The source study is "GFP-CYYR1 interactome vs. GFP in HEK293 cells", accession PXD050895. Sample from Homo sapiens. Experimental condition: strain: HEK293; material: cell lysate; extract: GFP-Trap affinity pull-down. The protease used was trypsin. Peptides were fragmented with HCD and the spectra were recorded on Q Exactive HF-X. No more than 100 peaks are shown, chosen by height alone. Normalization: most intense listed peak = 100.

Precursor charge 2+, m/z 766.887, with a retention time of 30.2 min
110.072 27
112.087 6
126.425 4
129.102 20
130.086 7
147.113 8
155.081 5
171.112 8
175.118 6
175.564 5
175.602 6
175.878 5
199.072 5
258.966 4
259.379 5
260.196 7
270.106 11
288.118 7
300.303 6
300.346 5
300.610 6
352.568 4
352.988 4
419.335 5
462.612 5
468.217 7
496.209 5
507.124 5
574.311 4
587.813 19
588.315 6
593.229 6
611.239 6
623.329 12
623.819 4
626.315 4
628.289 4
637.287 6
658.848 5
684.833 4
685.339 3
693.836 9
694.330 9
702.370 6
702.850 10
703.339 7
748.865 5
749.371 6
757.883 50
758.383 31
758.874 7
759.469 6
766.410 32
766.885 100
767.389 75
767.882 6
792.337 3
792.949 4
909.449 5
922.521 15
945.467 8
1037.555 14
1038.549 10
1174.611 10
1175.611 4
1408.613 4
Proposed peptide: ESAAHDYTLRELK
Estimated confidence: near certain
Mods: none; Elemental formula: C66H105N19O23; Bond coverage: 9 of 12; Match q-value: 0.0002; Source protein: Tyrosine-protein phosphatase non-receptor type 11 (PTPN11, Q06124); Protein's organism: Homo sapiens; Order taken from the database: T8-E11
Explained peaks:
147.113 → y1
260.196 → y2
759.469 → y6
922.521 → y7
1037.555 → y8
1174.611 → y9
587.813 → y9^2+
623.329 → y10^2+
658.848 → y11^2+
702.370 → y12^2+
288.118 → b3
496.209 → b5
611.239 → b6
637.287 → b11^2+
693.836 → b12^2+
129.102 → y1-H2O
130.086 → y1-NH3
199.072 → b2-H2O
270.106 → b3-H2O
593.229 → b6-H2O
628.289 → b11-H2O^2+
684.833 → b12-H2O^2+
468.217 → a5
757.883 → precursor-H2O^2+
766.885 → precursor^2+
110.072 → H immonium
112.087 → R-NH3 immonium
588.315 → y9^2+ isotope
685.339 → b12-H2O^2+ isotope
758.383 → precursor-H2O^2+ isotope
767.389 → precursor^2+ isotope
1175.611 → y9 isotope